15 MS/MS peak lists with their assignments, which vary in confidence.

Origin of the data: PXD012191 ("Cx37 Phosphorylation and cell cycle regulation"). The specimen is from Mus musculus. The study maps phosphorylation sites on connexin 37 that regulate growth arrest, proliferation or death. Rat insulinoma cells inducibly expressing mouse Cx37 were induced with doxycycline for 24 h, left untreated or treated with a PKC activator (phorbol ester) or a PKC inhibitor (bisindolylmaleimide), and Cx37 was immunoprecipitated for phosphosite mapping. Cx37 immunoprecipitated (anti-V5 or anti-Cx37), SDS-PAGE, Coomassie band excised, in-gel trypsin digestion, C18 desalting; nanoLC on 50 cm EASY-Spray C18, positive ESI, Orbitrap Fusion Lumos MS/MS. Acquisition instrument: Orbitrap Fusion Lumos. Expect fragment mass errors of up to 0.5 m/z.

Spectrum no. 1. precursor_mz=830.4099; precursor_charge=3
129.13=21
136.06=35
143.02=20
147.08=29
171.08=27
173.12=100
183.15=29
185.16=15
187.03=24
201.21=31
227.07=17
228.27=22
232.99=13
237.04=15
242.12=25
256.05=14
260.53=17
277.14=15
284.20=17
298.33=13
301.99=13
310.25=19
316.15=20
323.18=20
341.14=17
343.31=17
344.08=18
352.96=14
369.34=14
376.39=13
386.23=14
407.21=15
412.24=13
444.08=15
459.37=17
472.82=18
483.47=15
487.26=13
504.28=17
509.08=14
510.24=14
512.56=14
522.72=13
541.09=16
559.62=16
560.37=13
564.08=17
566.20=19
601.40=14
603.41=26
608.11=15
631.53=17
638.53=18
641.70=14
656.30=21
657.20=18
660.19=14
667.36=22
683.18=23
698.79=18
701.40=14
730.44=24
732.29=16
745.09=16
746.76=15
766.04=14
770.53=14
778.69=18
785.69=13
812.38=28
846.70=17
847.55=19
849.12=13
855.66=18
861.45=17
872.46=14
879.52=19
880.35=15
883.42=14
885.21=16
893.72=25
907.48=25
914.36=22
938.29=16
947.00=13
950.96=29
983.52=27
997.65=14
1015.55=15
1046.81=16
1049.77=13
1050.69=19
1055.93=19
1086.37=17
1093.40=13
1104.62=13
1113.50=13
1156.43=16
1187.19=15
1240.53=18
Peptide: unknown
Measured neutral mass: 2488.208 Da

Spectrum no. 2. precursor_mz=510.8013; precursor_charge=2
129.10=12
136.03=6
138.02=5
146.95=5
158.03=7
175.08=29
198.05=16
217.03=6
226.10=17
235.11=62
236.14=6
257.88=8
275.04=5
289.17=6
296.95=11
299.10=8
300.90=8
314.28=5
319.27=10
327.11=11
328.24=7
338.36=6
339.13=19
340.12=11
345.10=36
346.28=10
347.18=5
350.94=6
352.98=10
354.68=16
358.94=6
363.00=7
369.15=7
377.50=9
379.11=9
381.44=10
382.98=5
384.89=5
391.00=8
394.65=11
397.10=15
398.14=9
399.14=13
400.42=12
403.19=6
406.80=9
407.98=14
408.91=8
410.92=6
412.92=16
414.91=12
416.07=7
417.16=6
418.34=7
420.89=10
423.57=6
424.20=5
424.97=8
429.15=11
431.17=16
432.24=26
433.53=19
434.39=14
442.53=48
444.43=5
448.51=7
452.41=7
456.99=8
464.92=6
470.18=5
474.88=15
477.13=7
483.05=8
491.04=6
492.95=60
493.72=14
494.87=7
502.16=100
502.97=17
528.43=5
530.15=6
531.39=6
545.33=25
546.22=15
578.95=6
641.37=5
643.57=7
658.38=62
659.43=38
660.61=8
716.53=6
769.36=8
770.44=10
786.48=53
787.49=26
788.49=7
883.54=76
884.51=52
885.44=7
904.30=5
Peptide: not identified
Measured neutral mass: 1019.588 Da

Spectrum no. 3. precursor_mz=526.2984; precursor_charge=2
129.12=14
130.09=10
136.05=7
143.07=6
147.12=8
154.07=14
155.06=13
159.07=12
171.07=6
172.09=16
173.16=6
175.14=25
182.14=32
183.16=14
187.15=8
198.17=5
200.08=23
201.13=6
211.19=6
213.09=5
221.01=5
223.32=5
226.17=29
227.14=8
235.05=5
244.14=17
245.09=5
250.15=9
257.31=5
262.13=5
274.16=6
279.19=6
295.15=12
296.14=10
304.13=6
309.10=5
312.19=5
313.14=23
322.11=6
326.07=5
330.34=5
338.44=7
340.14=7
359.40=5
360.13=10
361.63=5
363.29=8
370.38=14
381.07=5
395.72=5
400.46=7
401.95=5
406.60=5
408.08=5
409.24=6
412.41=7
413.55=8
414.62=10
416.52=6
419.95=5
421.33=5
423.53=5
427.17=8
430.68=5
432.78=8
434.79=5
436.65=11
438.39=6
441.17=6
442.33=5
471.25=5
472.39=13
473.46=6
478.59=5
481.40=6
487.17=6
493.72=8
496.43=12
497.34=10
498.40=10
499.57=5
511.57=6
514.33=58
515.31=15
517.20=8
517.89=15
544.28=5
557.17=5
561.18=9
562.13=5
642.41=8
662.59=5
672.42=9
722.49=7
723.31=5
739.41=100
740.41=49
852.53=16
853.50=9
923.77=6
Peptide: [-17.0265]-QSLPLPLGDK selected as M+1
Chance of being right: 90%
Chemical formula: C48H79N11O15; Cleavages seen: 5 of 9; Measured neutral mass: 1050.582 Da (M+1 peak); Order not shown by the fragments: Q1-S2, L5-G8
Peak assignments: 129.12: y(1)-H2O | 147.12: y(1) | 171.07: a(2) | 182.14: b(2)-NH3 | 244.14: y(2)-H2O | 262.13: y(2) | 295.15: b(3)-NH3 | 312.19: b(3) | 370.38: y(7)^2 | 409.24: b(4) | 642.41: y(6) | 739.41: y(7) | 740.41: y(7) M+1 | 852.53: y(8) | 853.50: y(8) M+1

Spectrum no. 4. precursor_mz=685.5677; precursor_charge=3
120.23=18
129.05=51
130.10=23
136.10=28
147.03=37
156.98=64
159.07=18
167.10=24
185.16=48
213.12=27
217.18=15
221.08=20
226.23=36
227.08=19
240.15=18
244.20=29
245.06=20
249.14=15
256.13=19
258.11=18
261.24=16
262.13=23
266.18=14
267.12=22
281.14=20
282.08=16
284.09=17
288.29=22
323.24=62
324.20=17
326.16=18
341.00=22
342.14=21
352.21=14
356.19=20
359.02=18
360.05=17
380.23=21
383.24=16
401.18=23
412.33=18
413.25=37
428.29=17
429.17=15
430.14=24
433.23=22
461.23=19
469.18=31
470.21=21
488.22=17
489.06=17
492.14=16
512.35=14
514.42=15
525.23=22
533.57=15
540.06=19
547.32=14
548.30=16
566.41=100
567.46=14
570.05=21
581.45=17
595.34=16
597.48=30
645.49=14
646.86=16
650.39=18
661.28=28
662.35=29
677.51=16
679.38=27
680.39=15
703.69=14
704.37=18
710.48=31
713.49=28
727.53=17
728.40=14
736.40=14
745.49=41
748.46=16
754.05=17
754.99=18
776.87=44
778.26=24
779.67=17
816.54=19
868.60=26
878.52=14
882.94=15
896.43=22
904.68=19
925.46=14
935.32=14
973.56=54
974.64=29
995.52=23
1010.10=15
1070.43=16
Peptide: none found
Measured neutral mass: 2053.681 Da

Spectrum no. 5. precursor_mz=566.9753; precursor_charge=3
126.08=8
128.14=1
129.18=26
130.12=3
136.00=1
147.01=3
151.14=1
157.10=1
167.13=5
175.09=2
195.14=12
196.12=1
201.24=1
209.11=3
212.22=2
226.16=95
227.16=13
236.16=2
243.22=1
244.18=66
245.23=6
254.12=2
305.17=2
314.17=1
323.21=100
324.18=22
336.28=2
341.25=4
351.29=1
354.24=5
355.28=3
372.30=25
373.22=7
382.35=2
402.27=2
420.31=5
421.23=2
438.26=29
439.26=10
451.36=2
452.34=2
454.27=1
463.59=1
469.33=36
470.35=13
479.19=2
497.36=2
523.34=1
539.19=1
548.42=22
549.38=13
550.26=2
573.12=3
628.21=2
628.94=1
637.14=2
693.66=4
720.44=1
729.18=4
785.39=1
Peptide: unknown
Measured neutral mass: 1697.904 Da

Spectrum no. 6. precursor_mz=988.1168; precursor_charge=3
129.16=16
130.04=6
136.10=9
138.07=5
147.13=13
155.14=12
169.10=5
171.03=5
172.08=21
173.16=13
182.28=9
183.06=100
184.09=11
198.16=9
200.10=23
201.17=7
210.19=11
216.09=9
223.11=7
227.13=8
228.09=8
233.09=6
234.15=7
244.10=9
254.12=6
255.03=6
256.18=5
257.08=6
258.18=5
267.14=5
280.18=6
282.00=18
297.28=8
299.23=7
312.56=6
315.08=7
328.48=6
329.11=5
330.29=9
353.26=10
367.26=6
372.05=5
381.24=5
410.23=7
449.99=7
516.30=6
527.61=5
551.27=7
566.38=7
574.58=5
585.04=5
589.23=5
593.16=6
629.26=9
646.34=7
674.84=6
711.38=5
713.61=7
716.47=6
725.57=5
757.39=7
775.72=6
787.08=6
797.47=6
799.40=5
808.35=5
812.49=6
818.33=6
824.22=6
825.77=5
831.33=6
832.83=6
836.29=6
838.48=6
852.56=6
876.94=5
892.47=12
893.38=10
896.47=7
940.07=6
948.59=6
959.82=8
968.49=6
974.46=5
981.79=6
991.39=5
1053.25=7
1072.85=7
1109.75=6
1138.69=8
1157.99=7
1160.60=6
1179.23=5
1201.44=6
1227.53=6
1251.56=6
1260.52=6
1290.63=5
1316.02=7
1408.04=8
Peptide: unidentified
Measured neutral mass: 2961.329 Da

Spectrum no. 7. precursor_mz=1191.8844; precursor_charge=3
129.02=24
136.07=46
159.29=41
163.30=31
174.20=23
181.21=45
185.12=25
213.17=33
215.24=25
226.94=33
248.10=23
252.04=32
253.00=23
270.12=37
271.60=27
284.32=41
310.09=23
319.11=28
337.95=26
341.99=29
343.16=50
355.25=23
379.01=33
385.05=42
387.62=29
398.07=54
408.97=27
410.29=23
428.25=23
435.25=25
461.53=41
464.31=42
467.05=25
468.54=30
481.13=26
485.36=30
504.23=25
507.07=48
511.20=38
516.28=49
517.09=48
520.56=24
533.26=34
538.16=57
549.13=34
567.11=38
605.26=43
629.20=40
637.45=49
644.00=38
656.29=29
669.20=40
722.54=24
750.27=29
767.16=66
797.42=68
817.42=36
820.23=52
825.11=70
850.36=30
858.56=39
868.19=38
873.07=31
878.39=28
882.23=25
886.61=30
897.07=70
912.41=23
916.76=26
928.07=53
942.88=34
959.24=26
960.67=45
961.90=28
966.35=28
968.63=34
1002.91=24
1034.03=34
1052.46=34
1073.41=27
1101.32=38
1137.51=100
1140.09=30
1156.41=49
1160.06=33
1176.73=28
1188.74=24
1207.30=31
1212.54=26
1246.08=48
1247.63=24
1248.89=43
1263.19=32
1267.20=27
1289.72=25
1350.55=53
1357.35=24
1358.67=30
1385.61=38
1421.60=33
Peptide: unknown
Measured neutral mass: 3572.631 Da

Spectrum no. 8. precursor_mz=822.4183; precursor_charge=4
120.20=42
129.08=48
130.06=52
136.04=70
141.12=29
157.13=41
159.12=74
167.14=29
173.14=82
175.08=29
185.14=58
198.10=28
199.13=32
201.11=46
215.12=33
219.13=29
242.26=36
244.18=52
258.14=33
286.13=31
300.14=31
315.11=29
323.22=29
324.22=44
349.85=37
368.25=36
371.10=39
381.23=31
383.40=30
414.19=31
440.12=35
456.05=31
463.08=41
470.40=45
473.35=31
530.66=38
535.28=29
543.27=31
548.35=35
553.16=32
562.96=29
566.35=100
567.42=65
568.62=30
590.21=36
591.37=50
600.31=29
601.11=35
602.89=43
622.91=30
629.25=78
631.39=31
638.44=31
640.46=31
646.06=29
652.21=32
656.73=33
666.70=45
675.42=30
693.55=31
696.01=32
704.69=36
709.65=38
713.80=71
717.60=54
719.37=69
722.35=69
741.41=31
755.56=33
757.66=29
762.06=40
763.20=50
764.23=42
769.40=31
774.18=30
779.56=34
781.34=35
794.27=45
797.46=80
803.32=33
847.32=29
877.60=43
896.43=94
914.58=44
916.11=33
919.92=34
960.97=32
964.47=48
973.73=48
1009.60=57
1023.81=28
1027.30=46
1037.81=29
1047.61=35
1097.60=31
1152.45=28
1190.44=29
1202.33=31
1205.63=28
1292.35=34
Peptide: no peptide assigned
Measured neutral mass: 3285.644 Da

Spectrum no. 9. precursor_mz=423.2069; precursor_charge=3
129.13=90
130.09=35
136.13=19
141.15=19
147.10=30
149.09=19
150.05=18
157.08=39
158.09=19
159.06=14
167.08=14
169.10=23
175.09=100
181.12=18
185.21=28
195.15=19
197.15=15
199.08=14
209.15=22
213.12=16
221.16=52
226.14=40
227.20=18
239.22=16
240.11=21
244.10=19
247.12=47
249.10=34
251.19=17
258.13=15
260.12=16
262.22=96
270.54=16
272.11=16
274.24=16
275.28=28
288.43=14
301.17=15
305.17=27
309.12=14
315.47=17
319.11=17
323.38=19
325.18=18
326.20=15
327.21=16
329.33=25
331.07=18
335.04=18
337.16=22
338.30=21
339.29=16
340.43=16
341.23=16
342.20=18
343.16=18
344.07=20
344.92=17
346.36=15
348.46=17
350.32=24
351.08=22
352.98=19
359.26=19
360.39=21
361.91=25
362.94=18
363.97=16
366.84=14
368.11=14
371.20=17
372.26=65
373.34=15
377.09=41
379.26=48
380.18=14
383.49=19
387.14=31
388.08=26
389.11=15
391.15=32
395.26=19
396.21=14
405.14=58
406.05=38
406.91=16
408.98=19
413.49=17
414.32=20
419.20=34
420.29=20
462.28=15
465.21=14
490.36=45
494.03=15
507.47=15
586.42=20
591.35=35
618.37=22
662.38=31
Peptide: [+42.0106]-AKSEM[+15.9949]ATTDVR selected as M+1
Chance of being right: 90%
Runners-up: AK[+42.0106]SEM[+15.9949]ATTDVR selected as M+1 (confidence 10%)
The doubt is over which residue is modified.
Chemical formula: C50H87N15O21S; Cleavages seen: 6 of 10; Measured neutral mass: 1266.599 Da (M+1 peak); Order not shown by the fragments: A1-E4, T8-D9
Peak assignments for the first candidate: 157.08: y(1)-H2O | 175.09: y(1) | 274.24: y(2) | 405.14: y(7)^2 | 490.36: y(4) | 591.35: y(5) | 662.38: y(6)

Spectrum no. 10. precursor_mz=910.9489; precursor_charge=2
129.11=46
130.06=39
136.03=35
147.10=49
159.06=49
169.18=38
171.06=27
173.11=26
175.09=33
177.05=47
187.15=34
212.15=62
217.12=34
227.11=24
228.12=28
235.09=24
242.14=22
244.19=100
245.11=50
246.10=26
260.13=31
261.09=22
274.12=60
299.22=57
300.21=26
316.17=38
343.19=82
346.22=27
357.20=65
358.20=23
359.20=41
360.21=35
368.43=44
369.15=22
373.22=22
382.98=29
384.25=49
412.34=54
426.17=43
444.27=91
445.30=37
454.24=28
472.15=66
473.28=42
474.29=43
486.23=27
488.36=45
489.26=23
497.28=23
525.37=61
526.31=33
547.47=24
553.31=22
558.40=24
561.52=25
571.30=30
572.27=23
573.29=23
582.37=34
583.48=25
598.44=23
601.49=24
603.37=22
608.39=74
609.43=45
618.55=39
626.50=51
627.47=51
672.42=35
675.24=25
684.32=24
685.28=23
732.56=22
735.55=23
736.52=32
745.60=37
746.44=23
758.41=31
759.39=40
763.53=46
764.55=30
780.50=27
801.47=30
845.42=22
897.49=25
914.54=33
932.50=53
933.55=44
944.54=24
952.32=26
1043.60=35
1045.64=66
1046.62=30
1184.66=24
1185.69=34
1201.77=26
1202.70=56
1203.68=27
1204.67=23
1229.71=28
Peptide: GFSEGLWEIENNPTVK selected as M+1
Chance of being right: 90%
Chemical formula: C82H122N20O27; Cleavages seen: 8 of 15; Measured neutral mass: 1819.883 Da (M+1 peak); Order not shown by the fragments: G1-L6, P13-V15
Peak assignments: 129.11: y(1)-H2O | 147.10: y(1) | 159.06: immonium W | 177.05: a(2) | 187.15: b(2)-H2O | 228.12: y(2)-H2O | 274.12: b(3)-H2O | 444.27: y(4) | 445.30: y(4) M+1 | 558.40: y(5) | 672.42: y(6) | 759.39: b(7)-H2O | 801.47: y(7) | 897.49: y(8)-NH3 | 914.54: y(8) | 1043.60: y(9) | 1229.71: y(10)

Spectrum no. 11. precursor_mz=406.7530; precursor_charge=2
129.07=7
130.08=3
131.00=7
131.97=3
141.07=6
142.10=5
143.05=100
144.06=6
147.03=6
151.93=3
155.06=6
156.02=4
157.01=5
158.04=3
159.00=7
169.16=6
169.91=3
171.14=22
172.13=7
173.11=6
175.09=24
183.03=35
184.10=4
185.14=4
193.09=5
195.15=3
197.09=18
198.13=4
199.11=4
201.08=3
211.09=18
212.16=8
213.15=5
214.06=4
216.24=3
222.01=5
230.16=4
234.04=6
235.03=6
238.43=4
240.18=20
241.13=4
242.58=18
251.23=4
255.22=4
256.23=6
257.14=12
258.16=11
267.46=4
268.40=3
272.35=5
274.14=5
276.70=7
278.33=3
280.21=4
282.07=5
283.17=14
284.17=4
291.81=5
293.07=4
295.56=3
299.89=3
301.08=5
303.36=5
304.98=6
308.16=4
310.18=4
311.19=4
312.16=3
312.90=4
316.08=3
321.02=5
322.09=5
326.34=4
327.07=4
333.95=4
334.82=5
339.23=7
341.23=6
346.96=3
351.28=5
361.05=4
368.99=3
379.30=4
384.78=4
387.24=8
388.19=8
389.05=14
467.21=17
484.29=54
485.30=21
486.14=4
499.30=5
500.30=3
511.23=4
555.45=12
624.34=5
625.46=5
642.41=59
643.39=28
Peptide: [+42.0106]-KSAVLPR
Chance of being right: 99%
Chemical formula: C36H65N11O10; Cleavages seen: 4 of 6; Measured neutral mass: 811.491 Da; Order not shown by the fragments: V4-P6
Peak assignments: 143.05: a(1) | 171.14: b(1) | 175.09: y(1) | 230.16: a(2) | 240.18: b(2)-H2O | 258.16: b(2) | 484.29: y(4) | 485.30: y(4) M+1 | 555.45: y(5) | 642.41: y(6) | 643.39: y(6) M+1

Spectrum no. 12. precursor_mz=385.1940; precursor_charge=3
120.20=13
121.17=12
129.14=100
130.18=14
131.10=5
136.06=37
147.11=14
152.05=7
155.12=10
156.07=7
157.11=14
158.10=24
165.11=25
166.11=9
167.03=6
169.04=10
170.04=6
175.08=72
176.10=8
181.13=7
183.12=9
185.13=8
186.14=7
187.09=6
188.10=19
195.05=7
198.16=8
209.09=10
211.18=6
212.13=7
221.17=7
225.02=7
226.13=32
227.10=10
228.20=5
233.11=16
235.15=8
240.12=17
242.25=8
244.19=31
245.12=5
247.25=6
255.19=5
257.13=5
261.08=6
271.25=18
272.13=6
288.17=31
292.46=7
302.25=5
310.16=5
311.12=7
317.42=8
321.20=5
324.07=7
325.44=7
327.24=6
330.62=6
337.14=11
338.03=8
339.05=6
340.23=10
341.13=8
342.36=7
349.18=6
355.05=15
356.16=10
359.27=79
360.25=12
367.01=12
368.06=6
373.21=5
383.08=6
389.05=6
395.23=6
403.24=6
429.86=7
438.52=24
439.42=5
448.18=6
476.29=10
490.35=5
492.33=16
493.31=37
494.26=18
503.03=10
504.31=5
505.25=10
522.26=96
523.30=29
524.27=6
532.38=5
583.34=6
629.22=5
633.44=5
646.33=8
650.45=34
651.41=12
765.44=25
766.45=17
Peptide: no peptide assigned
Measured neutral mass: 1152.560 Da

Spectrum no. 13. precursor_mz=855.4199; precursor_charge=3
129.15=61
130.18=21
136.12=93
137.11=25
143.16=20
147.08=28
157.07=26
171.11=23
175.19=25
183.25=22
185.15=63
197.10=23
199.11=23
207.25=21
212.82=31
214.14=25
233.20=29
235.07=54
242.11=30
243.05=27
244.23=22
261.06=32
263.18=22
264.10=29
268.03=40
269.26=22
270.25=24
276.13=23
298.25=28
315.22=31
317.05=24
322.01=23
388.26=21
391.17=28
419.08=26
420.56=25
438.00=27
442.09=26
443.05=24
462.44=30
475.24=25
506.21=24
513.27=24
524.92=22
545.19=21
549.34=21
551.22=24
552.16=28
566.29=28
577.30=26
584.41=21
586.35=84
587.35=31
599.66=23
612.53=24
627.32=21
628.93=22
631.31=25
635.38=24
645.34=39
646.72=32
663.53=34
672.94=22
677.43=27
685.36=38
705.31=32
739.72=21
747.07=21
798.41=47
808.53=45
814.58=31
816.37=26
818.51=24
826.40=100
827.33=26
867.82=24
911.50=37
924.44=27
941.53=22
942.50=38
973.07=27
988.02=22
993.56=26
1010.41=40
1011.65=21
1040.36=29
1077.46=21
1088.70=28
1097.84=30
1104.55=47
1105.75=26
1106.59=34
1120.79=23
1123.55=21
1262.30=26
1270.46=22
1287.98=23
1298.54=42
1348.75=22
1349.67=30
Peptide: LKQLVPGMEVS[+79.9663]FY[+79.9663]K[+42.0106]ILQDPR selected as M+1
Chance of being right: 45%
Measured neutral mass: 2563.238 Da (M+1 peak)
Peak assignments: 157.07: y(1)-H2O | 175.19: y(1) | 214.14: a(2) | 242.11: b(2) | 705.31: b(12)^2 | 911.50: y(7) | 942.50: y(15)-H3PO4^2 or y(14)^2 | 1097.84: y(17)^2 or b(18)-H3PO4^2

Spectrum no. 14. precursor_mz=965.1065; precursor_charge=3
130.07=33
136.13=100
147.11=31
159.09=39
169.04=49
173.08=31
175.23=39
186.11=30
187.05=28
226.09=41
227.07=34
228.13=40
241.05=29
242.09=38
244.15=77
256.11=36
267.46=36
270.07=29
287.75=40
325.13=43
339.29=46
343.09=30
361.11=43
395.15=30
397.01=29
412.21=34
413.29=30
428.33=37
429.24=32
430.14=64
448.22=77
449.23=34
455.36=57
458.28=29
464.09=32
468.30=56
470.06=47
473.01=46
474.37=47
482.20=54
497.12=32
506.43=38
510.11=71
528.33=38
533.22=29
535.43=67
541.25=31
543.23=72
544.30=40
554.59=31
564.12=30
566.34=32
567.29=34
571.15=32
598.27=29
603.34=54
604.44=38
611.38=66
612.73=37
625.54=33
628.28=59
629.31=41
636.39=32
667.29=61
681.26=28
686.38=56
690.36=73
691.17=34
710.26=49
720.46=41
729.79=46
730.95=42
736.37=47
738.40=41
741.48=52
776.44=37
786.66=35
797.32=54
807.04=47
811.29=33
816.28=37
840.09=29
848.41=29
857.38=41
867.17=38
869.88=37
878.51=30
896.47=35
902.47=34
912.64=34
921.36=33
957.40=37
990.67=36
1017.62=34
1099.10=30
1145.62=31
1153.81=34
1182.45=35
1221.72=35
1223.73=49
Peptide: no reliable match
Measured neutral mass: 2892.298 Da

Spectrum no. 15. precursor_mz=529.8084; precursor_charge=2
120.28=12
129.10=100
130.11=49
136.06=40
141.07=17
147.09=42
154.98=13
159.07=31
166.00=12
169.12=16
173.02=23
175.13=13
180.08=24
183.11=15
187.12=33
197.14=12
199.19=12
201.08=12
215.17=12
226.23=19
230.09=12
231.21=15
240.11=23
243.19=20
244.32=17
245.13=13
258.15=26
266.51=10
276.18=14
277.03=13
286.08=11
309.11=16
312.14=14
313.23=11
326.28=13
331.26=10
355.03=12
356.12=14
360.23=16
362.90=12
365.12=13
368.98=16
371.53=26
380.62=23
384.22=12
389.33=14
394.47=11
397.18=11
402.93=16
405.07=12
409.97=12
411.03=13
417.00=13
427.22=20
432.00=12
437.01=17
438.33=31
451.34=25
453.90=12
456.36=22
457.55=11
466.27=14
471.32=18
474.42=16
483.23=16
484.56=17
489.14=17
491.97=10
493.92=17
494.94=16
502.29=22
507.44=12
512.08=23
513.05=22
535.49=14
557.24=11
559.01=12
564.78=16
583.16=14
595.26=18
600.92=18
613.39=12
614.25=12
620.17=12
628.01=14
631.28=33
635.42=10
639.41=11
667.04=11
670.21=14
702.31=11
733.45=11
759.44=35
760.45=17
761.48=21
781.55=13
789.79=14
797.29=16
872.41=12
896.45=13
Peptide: no reliable match
Measured neutral mass: 1057.602 Da